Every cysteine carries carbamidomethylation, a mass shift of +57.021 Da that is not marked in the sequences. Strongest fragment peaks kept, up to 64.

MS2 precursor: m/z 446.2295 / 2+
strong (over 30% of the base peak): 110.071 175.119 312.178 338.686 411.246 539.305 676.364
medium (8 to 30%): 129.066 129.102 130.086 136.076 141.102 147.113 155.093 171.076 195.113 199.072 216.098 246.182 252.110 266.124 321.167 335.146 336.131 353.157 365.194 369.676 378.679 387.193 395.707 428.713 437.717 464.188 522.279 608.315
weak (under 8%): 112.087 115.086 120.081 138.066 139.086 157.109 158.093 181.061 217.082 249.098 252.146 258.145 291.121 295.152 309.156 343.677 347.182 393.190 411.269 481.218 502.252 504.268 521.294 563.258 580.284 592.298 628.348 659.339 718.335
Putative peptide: TNHQVHR, probability 0.99
Chemical formula: C36H58N16O11
Precursor mass error: -3.0 ppm
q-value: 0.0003
Termini: one end was not made by the enzyme
Stretches of unproven order: none
Assignments:
mz,ion
175.119,y1
312.178,y2
411.246,y3
539.305,y4
676.364,y5
338.686,y5^2
395.707,y6^2
216.098,b2
353.157,b3
481.218,b4
580.284,b5
157.109,y1-18
158.093,y1-17
295.152,y2-17
521.294,y4-18
522.279,y4-17
659.339,y5-17
387.193,y6-17^2
199.072,b2-17
335.146,b3-18
336.131,b3-17
464.188,b4-17
563.258,b5-17
437.717,prec-17^2
252.110,int. NH
266.124,int. HQ
365.194,int. HQV
502.252,int. HQVH
110.071,immonium H
112.087,immonium R-17

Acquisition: Protease: trypsin. The experiment used Q Exactive as its mass spectrometer.